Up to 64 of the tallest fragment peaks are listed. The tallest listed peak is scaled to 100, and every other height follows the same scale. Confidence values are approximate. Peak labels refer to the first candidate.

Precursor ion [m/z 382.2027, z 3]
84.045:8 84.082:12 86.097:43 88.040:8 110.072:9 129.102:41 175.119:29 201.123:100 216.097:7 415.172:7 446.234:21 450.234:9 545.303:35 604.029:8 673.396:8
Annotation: y1+ +R (175.119), y4+ +EAA (446.234), y5+ +V (545.303), y6+ +K (673.396), a1+ (88.040), a2+ (201.123), imm(E-H2O) (84.045), imm(K-NH3) (84.082), imm(L/I) (86.097)
Proposed peptide: DLNEKVEAAR, probability 99%
Precursor error: -1.9 ppm | Matched intensity: 77% | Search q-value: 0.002 | Species: Caulobacter vibrioides | Observed mass: 1143.586 Da | Stretches of unproven order: D1-E4, E7-A9

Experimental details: The sample was prepared from Caulobacter vibrioides. The sample: strain: NA1000 derivative; material: cells; extract: anti-FLAG co-immunoprecipitation after formaldehyde crosslinking. Digestion of the proteins employed trypsin. Which instrument and fragmentation? Q Exactive Plus and HCD.